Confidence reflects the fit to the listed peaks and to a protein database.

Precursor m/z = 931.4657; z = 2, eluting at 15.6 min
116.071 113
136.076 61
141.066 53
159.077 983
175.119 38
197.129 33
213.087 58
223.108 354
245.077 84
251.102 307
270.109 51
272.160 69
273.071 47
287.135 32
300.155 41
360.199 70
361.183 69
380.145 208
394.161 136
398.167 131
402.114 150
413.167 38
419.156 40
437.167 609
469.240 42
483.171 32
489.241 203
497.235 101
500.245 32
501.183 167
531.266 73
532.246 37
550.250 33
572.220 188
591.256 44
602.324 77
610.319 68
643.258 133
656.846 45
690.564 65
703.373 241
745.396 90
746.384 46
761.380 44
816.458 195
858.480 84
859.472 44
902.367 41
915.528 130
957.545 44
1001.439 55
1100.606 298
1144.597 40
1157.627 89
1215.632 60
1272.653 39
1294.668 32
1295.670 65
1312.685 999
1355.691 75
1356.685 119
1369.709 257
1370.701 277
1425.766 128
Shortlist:
1. SYE(+57.02)LPDGQIITIGNER (more likely than not, 75%)
Identified fragments: 175.12 y1, 915.53 y8, 1100.61 y10, 1215.63 y11, 1312.69 y12, 656.85 y12(2+), 1425.77 y13, 251.10 b2, 437.17 b3, 550.25 b4, 287.14 y2-NH3, 1294.67 y12-H2O, 1295.67 y12-NH3, 419.16 b3-H2O, 1369.71 b12-H2O, 223.11 a2, 213.09 int PD, 270.11 int PDG, 272.16 int TIG, 300.16 int E(+57.02)L, 398.17 int PDGQ, 136.08 immonium Y, 1370.70 b12-H2O 13C

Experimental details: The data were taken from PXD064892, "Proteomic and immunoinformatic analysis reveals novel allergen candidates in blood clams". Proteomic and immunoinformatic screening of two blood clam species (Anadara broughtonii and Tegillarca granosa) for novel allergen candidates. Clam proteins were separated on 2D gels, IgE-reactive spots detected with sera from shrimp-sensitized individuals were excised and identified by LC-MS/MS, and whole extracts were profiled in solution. Enzyme used for proteolysis: trypsin. The instrument in this experiment was Orbitrap Exploris 240.